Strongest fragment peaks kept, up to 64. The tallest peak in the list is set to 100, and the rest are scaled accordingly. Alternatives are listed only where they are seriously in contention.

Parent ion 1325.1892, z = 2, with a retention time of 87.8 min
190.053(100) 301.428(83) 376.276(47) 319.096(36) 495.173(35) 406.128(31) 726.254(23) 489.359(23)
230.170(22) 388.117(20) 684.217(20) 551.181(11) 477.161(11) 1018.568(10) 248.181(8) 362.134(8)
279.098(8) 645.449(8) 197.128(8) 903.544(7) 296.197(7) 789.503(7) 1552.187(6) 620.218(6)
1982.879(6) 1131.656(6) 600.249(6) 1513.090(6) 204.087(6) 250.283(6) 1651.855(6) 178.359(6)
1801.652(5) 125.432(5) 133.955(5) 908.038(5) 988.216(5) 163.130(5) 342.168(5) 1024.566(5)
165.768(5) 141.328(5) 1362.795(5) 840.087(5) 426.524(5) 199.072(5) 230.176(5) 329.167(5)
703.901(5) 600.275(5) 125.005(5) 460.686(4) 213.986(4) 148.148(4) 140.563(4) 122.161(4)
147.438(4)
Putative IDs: {"(+42.01)-M(+15.99)ESYDIIANQPVVIDNGSGVIK(+229.16)": "secure, 99%"}
Theoretical neutral mass: 2648.3570 Da
Error: +2.6 ppm
Cleavages seen: 11 of 21
Fragment matches:
190.05 b1
376.28 y1
319.10 b2
495.17 int ESYD
406.13 b3
489.36 y2
230.17 whole tag
388.12 b3-H2O
684.22 b5
551.18 b4-H2O
1018.57 y8
279.10 int YD
645.45 y4
197.13 int PV
903.54 y7
296.20 int PVV
789.50 y6
620.22 b5-CH4SO
1131.66 y9

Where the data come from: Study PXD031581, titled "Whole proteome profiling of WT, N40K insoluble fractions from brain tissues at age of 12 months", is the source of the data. Biological source: Mus musculus. Digestion was done with trypsin. Peptides were fragmented with HCD and the spectra were recorded on Q Exactive HF.